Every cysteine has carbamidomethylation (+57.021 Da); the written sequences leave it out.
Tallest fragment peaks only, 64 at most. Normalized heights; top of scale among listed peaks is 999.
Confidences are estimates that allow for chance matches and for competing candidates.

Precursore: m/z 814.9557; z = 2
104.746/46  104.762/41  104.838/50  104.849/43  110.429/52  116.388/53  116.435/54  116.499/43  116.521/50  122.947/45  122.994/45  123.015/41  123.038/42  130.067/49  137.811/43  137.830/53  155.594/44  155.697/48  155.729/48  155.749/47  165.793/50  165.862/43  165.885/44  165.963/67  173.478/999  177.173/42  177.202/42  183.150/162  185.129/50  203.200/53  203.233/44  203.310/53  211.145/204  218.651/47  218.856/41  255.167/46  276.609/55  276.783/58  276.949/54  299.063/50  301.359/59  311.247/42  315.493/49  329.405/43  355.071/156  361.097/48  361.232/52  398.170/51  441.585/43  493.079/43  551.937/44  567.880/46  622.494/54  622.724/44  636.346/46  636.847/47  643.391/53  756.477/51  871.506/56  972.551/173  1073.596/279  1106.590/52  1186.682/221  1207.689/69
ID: MTPILTTDLGQGILR (confidence 90%)
Elemental formula: C71H125N19O22S
Theoretical neutral mass: 1627.8967 Da
Intensity explained: 17%
Cleavages seen: 6 of 14
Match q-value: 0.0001
Protein: NAD-dependent epimerase/dehydratase family protein (DVU_0342, Q72F72)
Location: 265-279
Precursor neutral mass: 1627.897 Da
Stretches of unproven order: M1-I4, G10-R15
Assigned peaks:
643.391	y6
756.477	y7
871.506	y8
972.551	y9
1073.596	y10
1186.682	y11

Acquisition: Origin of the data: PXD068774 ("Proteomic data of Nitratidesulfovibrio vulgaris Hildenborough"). The sample derives from Nitratidesulfovibrio vulgaris str. Hildenborough. Digested with trypsin. Note that the data were acquired on Orbitrap Fusion with HCD fragmentation.